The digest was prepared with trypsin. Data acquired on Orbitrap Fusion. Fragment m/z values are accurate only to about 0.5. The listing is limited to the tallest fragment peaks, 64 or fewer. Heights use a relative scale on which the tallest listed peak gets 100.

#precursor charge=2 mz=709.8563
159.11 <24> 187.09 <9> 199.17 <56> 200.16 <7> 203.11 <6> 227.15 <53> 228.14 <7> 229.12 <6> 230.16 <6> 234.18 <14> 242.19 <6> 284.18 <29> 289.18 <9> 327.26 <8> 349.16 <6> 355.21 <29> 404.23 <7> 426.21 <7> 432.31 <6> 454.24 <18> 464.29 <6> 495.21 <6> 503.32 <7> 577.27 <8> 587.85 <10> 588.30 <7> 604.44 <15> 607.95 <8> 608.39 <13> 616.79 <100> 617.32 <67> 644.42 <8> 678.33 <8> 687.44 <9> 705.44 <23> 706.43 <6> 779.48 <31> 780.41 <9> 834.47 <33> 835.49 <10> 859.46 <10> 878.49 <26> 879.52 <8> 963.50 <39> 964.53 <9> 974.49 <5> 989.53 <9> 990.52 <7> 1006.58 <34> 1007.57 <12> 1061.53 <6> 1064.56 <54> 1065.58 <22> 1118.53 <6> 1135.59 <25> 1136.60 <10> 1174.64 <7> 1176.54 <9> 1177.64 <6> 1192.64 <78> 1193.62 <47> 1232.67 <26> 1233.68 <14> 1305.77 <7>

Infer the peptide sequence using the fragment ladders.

From precursor m/z 709.8563 and charge 2+, the neutral mass comes to 1417.698 Da.

y series, read from the C-terminus, beginning at water plus a proton (19.018):
y2 234.18: +215.16 = possibly K/Q + S, or N + T (order not shown)
y3 349.16: +114.98 = D
y4 464.29: +115.13 = D
y5 577.27: +112.98 = L/I
y6 678.33: +101.06 = T
y7 779.48: +101.15 = T
y8 878.49: +99.01 = V
y9 1006.58: +128.09 = K/Q
y10 1135.59: +129.01 = E
y11 1232.67: +97.08 = P
What is left from the last y ion to MH+: 186.04 = possibly W, or A + D, or E + G, or S + V (order not shown)

b-ion ladder, read starting at the N-terminus, from a single proton (1.007):
b 187.09: +186.08 = possibly W, or A + D, or E + G, or S + V (order not shown)
b 284.18: +97.09 = P

Combined: (186.08 Da)PE(K/Q)VTTLDD(215.16 Da). These steps give only the mass of each gap. L stands for leucine or isoleucine, which have the same mass.

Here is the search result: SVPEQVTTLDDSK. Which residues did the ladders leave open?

Gap 186.08 -> SV (186.100)
Gap 215.16 -> SK (215.127)
Its calculated mass is 1417.694 Da, and the precursor gives 1417.698.

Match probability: 0.99
Fragment annotation:
a2: 159.11
b2: 187.09
y2: 234.18
b3: 284.18
y3: 349.16
y4: 464.29
y5: 577.27
y11-18^2: 607.95
y11^2: 616.79
y6: 678.33
y7: 779.48
y7 isotope: 780.41
y8: 878.49
y8 isotope: 879.52
y9-17: 989.53
y9-17 isotope: 990.52
y9: 1006.58
y9 isotope: 1007.57
y10-17: 1118.53
y10: 1135.59
y10 isotope: 1136.60
y11: 1232.67
y11 isotope: 1233.68